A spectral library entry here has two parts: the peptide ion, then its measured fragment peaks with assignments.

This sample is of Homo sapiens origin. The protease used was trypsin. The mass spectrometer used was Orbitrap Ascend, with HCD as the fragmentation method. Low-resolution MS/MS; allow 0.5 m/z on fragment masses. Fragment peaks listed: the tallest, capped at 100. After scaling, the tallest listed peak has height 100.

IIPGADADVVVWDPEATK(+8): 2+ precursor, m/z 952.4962
155.2 13 y1
159.1 9 imm(W)
183.1 9
187.0 8
199.0 17
226.1 13
227.1 17 b2
256.1 14 y2
260.0 10
270.1 7
295.0 7
298.1 8
302.1 9
312.1 8
314.1 10
327.2 11 y3
341.0 16
342.1 7
373.3 9
383.3 7
385.1 9
391.3 8
399.3 13
400.1 7
401.2 9
412.1 20
413.9 7
416.2 7
455.2 8
460.2 7
468.3 8
470.3 7
481.2 20
500.3 9
501.1 8
507.6 9
509.2 19
527.2 45 y9²⁺
529.3 8
535.4 9 y5-H2O
538.4 7
541.2 8
552.4 7
553.3 100 y5
554.4 8 y5 13C
598.2 12
599.3 12
608.3 12
617.4 7
626.3 28
630.4 8
641.3 7
656.2 7
668.3 24 y6
670.3 9
696.3 7
697.4 7
703.3 7
725.4 25 a8
733.3 8
739.5 12
782.6 8
787.3 8
791.4 8
800.5 12
801.3 11
805.1 8
806.4 7
807.4 8
821.4 9
824.4 19 a9
829.0 8
830.4 11
838.7 7
839.5 78 y16²⁺
854.5 36 y7
894.8 10
909.8 7
928.6 7
930.3 12
934.5 10
1010.4 10
1050.7 9
1052.5 36 y9
1090.6 7
1103.0 8
1104.4 10
1125.5 21
1126.6 8
1151.7 25 y10
1153.1 7
1217.7 7
1219.7 13
1221.6 8
1266.6 14 y11
1324.6 8
1337.5 8 y12
1452.7 9 y13
1580.7 9 y15
1677.8 15 y16
Confidence: 99%

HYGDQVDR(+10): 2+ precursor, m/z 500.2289
120.1 5
129.1 6
130.1 3
136.1 8 imm(Y)
137.1 7
143.1 5
147.1 5
155.2 3
161.2 5
175.0 6
183.0 3
185.1 33 y1
187.0 4
194.1 5
199.1 4
212.1 5
228.1 8 b4-H2O²⁺
252.1 5
266.0 3
268.1 4
272.1 11
273.1 47 a2
274.0 4
285.2 7
288.1 10
300.1 8 y2
301.1 32 b2
315.4 4
325.2 6
336.2 4
343.0 4
347.3 6
353.0 4
354.8 3
360.3 3
363.8 4
364.8 4
369.8 6
371.4 5
372.2 6
381.1 5
383.2 3
392.7 6
395.2 6
400.3 4
402.5 9
410.2 3
414.4 4
415.9 9
418.2 4
419.2 4
420.2 7
421.0 5
422.2 4
424.4 5
425.3 4
427.5 5
429.5 4
430.4 3
431.7 5
439.1 4
442.1 5
446.3 5
450.5 4
451.4 15
452.3 6
454.3 5
455.3 9 b4-H2O
458.2 4
459.4 4
460.3 8
462.6 7
464.3 8
469.1 5
470.1 7
472.5 4
473.2 9 b4
481.3 7
482.2 14
483.2 11
491.3 26 precursor-H2O²⁺
509.5 5
527.3 34 y4
563.3 4
592.3 4
594.5 4
595.4 4
620.8 4
638.3 4
672.1 4
681.3 6 y6-H2O
683.2 4
685.3 4
699.3 93 y6
700.5 9 y6 13C
707.3 6
756.5 4
811.5 6
815.5 5
862.4 100 y7
Confidence: 95%

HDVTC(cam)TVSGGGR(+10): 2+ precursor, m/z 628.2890
129.1 7
137.1 16
147.1 5
155.1 13
175.1 10
181.0 5
185.0 13 y1
212.0 6
213.0 8
218.2 6
226.2 9
230.1 14
232.1 7
240.0 15
242.0 4
244.0 5
253.1 26 b2
254.0 8
255.1 11
270.2 5
272.2 100
276.1 7
282.1 6
297.2 8
299.1 7
316.2 5
325.9 5
330.6 5
334.0 7
352.1 9 b3
353.1 10
369.3 6
383.2 5
386.4 5
396.2 10
399.1 5
400.2 6
408.2 6
417.8 7
424.7 6
426.1 5
428.1 11
429.3 5
434.1 5
435.1 7 b4-H2O
443.2 10 y5
448.0 8
453.3 5 b4
454.0 5
460.2 9
464.6 5
467.2 7
468.3 8
481.3 5
482.9 6
485.6 5
498.1 5
512.2 5
514.3 5
515.4 6
516.2 5
517.5 8
523.4 9
525.2 7
528.4 5
538.2 5
542.3 12 y6
543.4 6 y6 13C
549.5 5
551.6 5
556.9 6
558.0 8
566.3 7
567.3 12
568.2 4
575.7 13
578.7 6
584.3 6
585.3 10 a5
609.5 7
610.3 29
611.3 14
619.2 14 precursor-H2O²⁺
643.5 8 y7
648.4 7
649.3 9
650.4 8
761.6 5
767.4 5
799.4 5
803.4 18 y8
886.4 5 y9-H2O
890.5 5
904.5 39 y9
920.4 5
921.5 11
925.4 5
1003.5 27 y10
1013.7 5
1118.6 23 y11
Confidence: 99%

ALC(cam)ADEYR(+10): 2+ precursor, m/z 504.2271
120.0 8
127.1 54
129.2 12
133.1 12
136.1 27 imm(Y)
137.1 20
143.1 7
149.0 32
150.0 16
156.0 6
157.0 29
158.0 6
159.1 7
167.1 12 b2-H2O or y1-H2O
168.0 7
173.1 8
181.0 6
184.1 7
185.1 27 y1 or b2
187.1 10
198.1 12
200.1 13
201.1 18
202.0 7
204.0 9
217.0 8
221.0 7
222.1 8
226.1 14
227.1 7
228.1 6
239.1 8
245.0 9
246.1 7
250.0 8
254.0 8
260.2 6
276.0 7
281.1 39
282.1 63
283.0 13
299.0 42
299.9 77
301.2 8
308.7 7
311.1 9
333.2 9
344.9 16
345.8 13
347.1 9
348.2 22 y2
349.1 6
354.9 16
358.2 8
359.0 7
360.0 10
362.2 7
389.7 7
393.0 7
410.2 6
412.2 15
414.9 20
416.1 43 b4
428.2 11
447.1 9
448.1 7
449.9 8
451.3 7
452.2 6
459.2 9
461.2 8
477.2 28 y3
486.1 15
487.2 8
495.3 8 precursor-H2O²⁺
521.7 8
569.4 15
578.8 23
592.4 36 y4
612.8 28
633.8 14
634.4 10
646.3 10
647.3 7
663.4 48 y5
664.4 36
665.4 28
666.5 8
679.3 9
680.6 12
681.5 10
690.0 25
730.4 6
778.4 10
779.5 17
780.5 10
802.5 10
803.4 6
823.4 100 y6
894.5 7
Confidence: 99%